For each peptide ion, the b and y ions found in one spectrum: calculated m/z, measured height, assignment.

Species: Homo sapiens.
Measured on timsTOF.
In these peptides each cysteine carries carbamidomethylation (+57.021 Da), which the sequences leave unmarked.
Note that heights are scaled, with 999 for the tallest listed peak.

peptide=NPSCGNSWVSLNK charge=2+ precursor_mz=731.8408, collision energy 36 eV
261.156 | 989 [y2]
299.135 | 999 [b3]
374.240 | 752 [y3]
461.272 | 793 [y4]
516.187 | 937 [b5]
560.340 | 608 [y5]
630.230 | 309 [b6]
717.262 | 505 [b7]
833.452 | 494 [y7]
947.495 | 618 [y8]
1002.410 | 577 [b9]
1004.516 | 391 [y9]
1089.442 | 639 [b10]
1164.547 | 515 [y10]
1202.526 | 752 [b11]
1251.579 | 268 [y11]

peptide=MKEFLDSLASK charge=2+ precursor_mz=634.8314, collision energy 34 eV
234.145 | 238 [y2]
260.143 | 189 [b2]
305.182 | 162 [y3]
389.185 | 272 [b3]
418.266 | 229 [y4]
505.298 | 730 [y5]
536.254 | 519 [b4]
620.325 | 189 [y6]
649.338 | 257 [b5]
733.409 | 486 [y7]
764.365 | 208 [b6]
851.397 | 269 [b7]
880.477 | 544 [y8]
964.481 | 116 [b8]
1009.520 | 999 [y9]
1035.518 | 153 [b9]
1122.550 | 140 [b10]
1137.615 | 254 [y10]

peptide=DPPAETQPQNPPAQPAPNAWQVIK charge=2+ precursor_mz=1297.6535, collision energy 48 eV
487.324 | 448 [y4]
739.326 | 743 [b7]
744.440 | 500 [y6]
955.536 | 628 [y8]
964.437 | 692 [b9]
1026.573 | 487 [y9]
1078.480 | 500 [b10]
1123.626 | 999 [y10]
1175.533 | 640 [b11]
1251.684 | 563 [y11]
1471.681 | 320 [b14]

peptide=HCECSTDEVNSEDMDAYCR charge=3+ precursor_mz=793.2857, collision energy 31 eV
298.097 | 323 [b2]
335.150 | 252 [y2]
408.162 | 676 [y6 2+]
427.139 | 240 [b3]
498.213 | 353 [y3]
510.163 | 534 [b8 2+]
530.197 | 397 [y8 2+]
559.698 | 999 [b9 2+]
569.250 | 350 [y4]
573.713 | 415 [y9 2+]
587.170 | 216 [b4]
616.719 | 608 [b10 2+]
630.735 | 397 [y10 2+]
660.235 | 628 [b11 2+]
674.202 | 199 [b5]
680.269 | 249 [y11 2+]
684.277 | 614 [y5]
724.756 | 445 [b12 2+]
744.790 | 373 [y12 2+]
775.250 | 365 [b6]
782.270 | 370 [b13 2+]
802.304 | 335 [y13 2+]
815.317 | 151 [y6]
847.790 | 157 [b14 2+]
890.277 | 403 [b7]
896.343 | 193 [y15 2+]
905.303 | 305 [b15 2+]
930.344 | 587 [y7]
940.822 | 175 [b16 2+]
1019.319 | 347 [b8]
1022.354 | 249 [b17 2+]
1059.387 | 125 [y8]
1118.388 | 614 [b9]
1146.419 | 584 [y9]
1232.431 | 205 [b10]
1260.462 | 98 [y10]
1319.463 | 130 [b11]
1448.505 | 148 [b12]
1488.573 | 160 [y12]
1563.532 | 222 [b13]

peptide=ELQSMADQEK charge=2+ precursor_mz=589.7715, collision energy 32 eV
276.155 | 154 [y2]
371.193 | 380 [b3]
404.214 | 252 [y3]
458.225 | 212 [b4]
519.241 | 726 [y4]
589.265 | 300 [b5]
590.278 | 548 [y5]
721.319 | 96 [y6]
808.351 | 999 [y7]
936.409 | 306 [y8]
1032.430 | 270 [b9]
1049.493 | 98 [y9]

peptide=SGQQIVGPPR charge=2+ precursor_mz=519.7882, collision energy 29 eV
272.172 | 347 [y2]
273.119 | 122 [b3]
369.224 | 385 [y3]
401.178 | 435 [b4]
426.246 | 744 [y4]
514.262 | 255 [b5]
525.314 | 999 [y5]
613.330 | 213 [b6]
638.398 | 269 [y6]
670.352 | 106 [b7]
766.457 | 532 [y7]
864.457 | 171 [b9]
894.516 | 120 [y8]
951.537 | 88 [y9]

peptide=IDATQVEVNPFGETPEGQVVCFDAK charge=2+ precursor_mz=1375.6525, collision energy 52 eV
218.150 | 744 [y2]
529.262 | 774 [b5]
628.330 | 607 [b6]
640.276 | 715 [y5]
739.344 | 548 [y6]
757.373 | 548 [b7]
838.413 | 568 [y7]
856.441 | 598 [b8]
970.484 | 666 [b9]
1023.493 | 382 [y9]
1067.537 | 323 [b10]
1214.605 | 999 [b11]
1249.588 | 637 [y11]
1350.636 | 862 [y12]
1400.669 | 548 [b13]
1536.700 | 431 [y14]

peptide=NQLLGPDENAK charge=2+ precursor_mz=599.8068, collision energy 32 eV
218.150 | 64 [y2]
243.109 | 271 [b2]
332.193 | 53 [y3]
356.193 | 525 [b3]
461.235 | 81 [y4]
469.277 | 87 [b4]
526.298 | 44 [b5]
576.262 | 58 [y5]
673.315 | 267 [y6]
730.337 | 999 [y7]
738.378 | 45 [b7]
843.421 | 828 [y8]
956.505 | 568 [y9]
981.464 | 34 [b9]
1052.501 | 33 [b10]